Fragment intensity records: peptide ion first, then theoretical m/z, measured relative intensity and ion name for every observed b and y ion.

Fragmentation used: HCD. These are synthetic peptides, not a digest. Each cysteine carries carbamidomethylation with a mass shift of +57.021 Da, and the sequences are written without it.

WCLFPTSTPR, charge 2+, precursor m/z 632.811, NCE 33
{175.119, 2} y1
{272.172, 5} y2
{329.680, 6} y6++
{347.117, 38} b2
{373.219, 2} y3
{460.201, 15} b3
{561.299, 5} y5
{607.270, 1} b4
{658.352, 100} y6
{805.420, 43} y7
{918.504, 52} y8
{1078.535, 15} y9

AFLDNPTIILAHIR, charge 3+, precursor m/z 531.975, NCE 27
{175.119, 6} y1
{213.135, 1} y3++
{219.113, 86} b2
{248.653, 1} y4++
{288.203, 6} y2
{305.195, 3} y5++
{332.197, 7} b3
{361.737, 4} y6++
{418.279, 3} y7++
{425.262, 17} y3
{447.224, 3} b4
{468.803, 4} y8++
{496.299, 31} y4
{517.329, 96} y9++
{561.267, 2} b5
{574.351, 48} y10++
{609.383, 35} y5
{631.864, 70} y11++
{658.320, 1} b6
{688.406, 100} y12++
{722.467, 44} y6
{759.367, 1} b7
{761.941, 5} y13++
{835.551, 14} y7
{872.451, 2} b8
{936.599, 7} y8
{985.535, 1} b9
{1033.652, 15} y9
{1147.695, 1} y10
{1262.722, 1} y11

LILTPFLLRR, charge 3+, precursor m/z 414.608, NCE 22
{175.119, 1} y1
{227.175, 9} b2
{340.259, 1} b3
{401.258, 5} y6++
{451.782, 8} y7++
{508.324, 100} y8++
{564.866, 13} y9++
{801.509, 1} y6

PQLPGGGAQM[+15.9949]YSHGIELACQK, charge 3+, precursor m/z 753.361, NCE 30
{147.113, 3} y1
{226.119, 100} b2
{275.171, 3} y2
{339.203, 45} b3
{435.202, 8} y3
{436.255, 1} b4
{506.239, 6} y4
{528.269, 2} y9++
{619.323, 5} y5
{699.317, 1} b14++
{748.366, 7} y6
{790.863, 1} y13++
{820.380, 1} b16++
{854.893, 2} y15++
{861.450, 1} y7
{883.403, 3} y16++
{911.914, 5} y17++
{918.471, 6} y8
{953.451, 2} b10
{960.441, 53} y18++
{1016.983, 9} y19++
{1055.530, 4} y9
{1142.562, 3} y10
{1305.626, 2} y11
{1452.661, 1} y12

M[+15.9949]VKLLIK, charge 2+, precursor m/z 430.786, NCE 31
{147.113, 100} y1
{247.111, 8} b2
{260.197, 23} y2
{373.281, 9} y3
{486.365, 15} y4
{488.290, 15} b4
{601.374, 36} b5
{614.460, 20} y5
{713.528, 7} y6
{714.458, 17} b6

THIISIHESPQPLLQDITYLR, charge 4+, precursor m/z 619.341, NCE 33
{175.119, 17} y1
{239.114, 20} b2
{352.198, 14} b3
{415.219, 5} b11+++
{451.266, 7} y3
{509.769, 20} b9++
{511.287, 5} y8++
{552.314, 33} y4
{558.296, 6} b10++
{622.325, 100} b11++
{665.398, 20} y5
{670.852, 10} b12++
{727.394, 13} b13++
{780.425, 30} y6
{908.484, 31} y7
{1005.536, 8} y17++
{1018.532, 7} b9
{1021.568, 21} y8
{1243.643, 8} b11

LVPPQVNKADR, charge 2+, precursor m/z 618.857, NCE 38
{175.119, 34} y1
{213.160, 6} b2
{290.146, 1} y2
{361.183, 6} y3
{415.728, 8} y7++
{464.254, 98} y8++
{489.278, 4} y4
{512.780, 100} y9++
{603.321, 20} y5
{702.389, 32} y6
{830.448, 24} y7
{927.501, 55} y8
{1024.553, 29} y9

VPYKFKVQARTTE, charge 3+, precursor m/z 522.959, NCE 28
{148.060, 6} y1
{197.128, 13} b2
{249.108, 1} y2
{353.180, 2} y6++
{360.192, 2} b3
{382.229, 10} b6++
{402.714, 5} y7++
{431.763, 4} b7++
{466.762, 3} y8++
{488.287, 2} b4
{495.792, 1} b8++
{506.257, 2} y4
{540.296, 17} y9++
{577.294, 10} y5
{604.343, 42} y10++
{635.355, 1} b5
{685.875, 85} y11++
{705.353, 15} y6
{710.409, 2} b12++
{734.401, 100} y12++
{763.450, 3} b6
{804.421, 8} y7
{932.516, 4} y8
{1079.584, 5} y9
{1207.679, 1} y10

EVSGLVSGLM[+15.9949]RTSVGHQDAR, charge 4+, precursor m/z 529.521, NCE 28
{175.119, 3} y1
{229.118, 13} b2
{246.156, 27} y2
{313.654, 4} y5++
{342.165, 3} y6++
{361.183, 1} y3
{391.699, 2} y7++
{425.207, 1} y11+++
{462.902, 2} y12+++
{481.909, 12} y13+++
{489.242, 5} y4
{510.920, 87} y14+++
{543.942, 100} y15+++
{581.637, 17} y16+++
{600.644, 26} y17+++
{623.976, 3} b18+++
{626.300, 3} y5
{629.655, 65} y18+++
{672.356, 3} b7
{683.322, 4} y6
{693.849, 4} y12++
{722.360, 16} y13++
{729.378, 2} b8
{745.388, 5} b15++
{765.876, 41} y14++
{782.390, 2} y7
{815.410, 16} y15++

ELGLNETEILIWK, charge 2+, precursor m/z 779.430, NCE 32
{147.113, 25} y1
{243.134, 26} b2
{300.155, 41} b3
{333.192, 100} y2
{413.239, 5} b4
{446.276, 44} y3
{527.282, 4} b5
{559.360, 38} y4
{672.444, 20} y5
{714.909, 2} y12++
{757.373, 11} b7
{801.487, 25} y6
{886.415, 4} b8
{902.535, 50} y7
{999.499, 5} b9
{1031.577, 36} y8
{1112.583, 3} b10
{1145.620, 69} y9
{1258.704, 9} y10
{1315.726, 36} y11

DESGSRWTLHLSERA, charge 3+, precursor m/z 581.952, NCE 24
{245.077, 36} b2
{356.690, 79} y6++
{413.233, 5} y7++
{460.199, 6} b8++
{462.231, 55} y4
{516.741, 7} b9++
{575.315, 97} y5
{585.270, 85} b10++
{641.812, 42} b11++
{706.873, 21} y12++
{712.374, 32} y6
{750.389, 100} y13++
{825.458, 8} y7
{919.390, 13} b8
{1032.474, 38} b9

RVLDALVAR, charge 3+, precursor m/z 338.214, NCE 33
{175.119, 47} y1
{246.156, 30} y2
{256.177, 9} b2
{345.224, 58} y3
{369.261, 10} b3
{458.309, 11} y4
{484.288, 100} b4
{529.346, 4} y5
{555.325, 38} b5
{668.409, 6} b6

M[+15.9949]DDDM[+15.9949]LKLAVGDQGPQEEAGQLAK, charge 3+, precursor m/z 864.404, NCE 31
{147.113, 39} y1
{218.150, 32} y2
{230.150, 11} y4++
{263.070, 27} b2
{331.234, 35} y3
{378.097, 18} b3
{493.124, 13} b4
{497.715, 15} b8++
{516.314, 39} y5
{533.233, 23} b9++
{535.777, 100} y10++
{564.288, 25} y11++
{587.351, 49} y6
{628.318, 10} y12++
{640.159, 15} b5
{668.792, 14} b12++
{716.394, 58} y7
{753.243, 27} b6
{845.436, 77} y8
{919.984, 14} y18++
{938.409, 11} b17++
{973.495, 25} y9
{994.422, 18} b8
{1065.459, 35} b9
{1070.548, 70} y10
{1127.569, 72} y11
{1164.527, 21} b10
{1336.576, 18} b12